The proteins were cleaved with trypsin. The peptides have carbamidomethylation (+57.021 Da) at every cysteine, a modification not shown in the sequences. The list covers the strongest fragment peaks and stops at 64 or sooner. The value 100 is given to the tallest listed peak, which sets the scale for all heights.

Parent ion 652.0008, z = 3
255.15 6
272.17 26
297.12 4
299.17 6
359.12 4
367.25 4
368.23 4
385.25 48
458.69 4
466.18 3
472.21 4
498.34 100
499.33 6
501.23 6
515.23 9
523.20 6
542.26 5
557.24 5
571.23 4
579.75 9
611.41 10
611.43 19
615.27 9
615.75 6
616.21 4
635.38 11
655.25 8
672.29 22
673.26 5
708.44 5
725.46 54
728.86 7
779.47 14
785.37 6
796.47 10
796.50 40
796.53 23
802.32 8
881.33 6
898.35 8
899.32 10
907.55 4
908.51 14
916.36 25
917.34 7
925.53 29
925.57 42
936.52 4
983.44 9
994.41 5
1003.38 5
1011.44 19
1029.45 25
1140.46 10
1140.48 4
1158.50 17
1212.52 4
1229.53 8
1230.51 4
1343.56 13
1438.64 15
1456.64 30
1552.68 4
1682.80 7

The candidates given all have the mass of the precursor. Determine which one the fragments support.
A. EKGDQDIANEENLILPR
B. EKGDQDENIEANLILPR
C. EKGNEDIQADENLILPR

B
Count the b and y ions that match: 12 for A, 21 for B and 12 for C.

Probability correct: 99%
Labelled peaks: 272.17: y2 +PR; 385.25: y3 +L; 498.34: y4 +I; 611.43: y5 +L; 725.46: y6 +N; 796.50: y7 +A; 925.53: y8 +E; 802.32: b7; 916.36: b8 +N; 458.69: b8^2+; 1029.45: b9 +I; 515.23: b9^2+; 1158.50: b10 +E; 579.75: b10^2+; 1229.53: b11 +A; 615.27: b11^2+; 1343.56: b12 +N; 672.29: b12^2+; 1456.64: b13 +L; 785.37: b14^2+ +I; 1682.80: b15 +L; 255.15: y2-NH3; 367.25: y3-H2O; 368.23: y3-NH3; 708.44: y6-NH3; 779.47: y7-NH3; 907.55: y8-H2O; 908.51: y8-NH3; 898.35: b8-H2O; 899.32: b8-NH3; 1011.44: b9-H2O; 1140.48: b10-H2O; 571.23: b10-NH3^2+; 1212.52: b11-NH3; 1438.64: b13-H2O; 1552.68: b14-NH3; 299.17: internal-ANL; 472.21: internal-DENI